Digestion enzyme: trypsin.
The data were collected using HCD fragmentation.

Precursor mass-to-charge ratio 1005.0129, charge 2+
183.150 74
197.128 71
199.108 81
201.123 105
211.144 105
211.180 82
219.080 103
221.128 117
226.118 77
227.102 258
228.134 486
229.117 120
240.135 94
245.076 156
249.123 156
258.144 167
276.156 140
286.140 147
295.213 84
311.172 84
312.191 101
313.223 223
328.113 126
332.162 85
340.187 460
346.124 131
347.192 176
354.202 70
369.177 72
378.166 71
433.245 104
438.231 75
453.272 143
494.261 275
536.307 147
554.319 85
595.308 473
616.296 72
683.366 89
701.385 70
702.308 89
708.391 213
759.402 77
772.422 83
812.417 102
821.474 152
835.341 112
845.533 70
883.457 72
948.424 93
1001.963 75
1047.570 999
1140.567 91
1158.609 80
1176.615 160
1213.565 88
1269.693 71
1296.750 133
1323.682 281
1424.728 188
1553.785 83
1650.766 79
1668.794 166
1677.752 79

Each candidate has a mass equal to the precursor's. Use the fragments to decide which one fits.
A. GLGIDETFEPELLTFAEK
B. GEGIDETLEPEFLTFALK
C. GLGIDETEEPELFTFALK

Candidate A. Matched ions (b and y): 13 for A, 2 for B and 5 for C.

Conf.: 99%
Ion assignments:
199.108	EP-28 internal
201.123	ID-28 internal
221.128	TF-28 internal
227.102	EP internal
228.134	b3
229.117	ID internal
245.076	DE internal
249.123	TF internal
258.144	y2-18
276.156	y2
286.140	GID internal
328.113	DET-18 internal
340.187	PEL internal
346.124	DET internal
347.192	y3
378.166	ETF internal
433.245	LTFA internal
438.231	b5-18
453.272	PELL internal
494.261	y4
554.319	PELLT internal
595.308	y5
701.385	PELLTF internal
708.391	y6
821.474	y7
1047.570	y9
1158.609	y10-18
1176.615	y10
1323.682	y11
1424.728	y12
1553.785	y13
1668.794	y14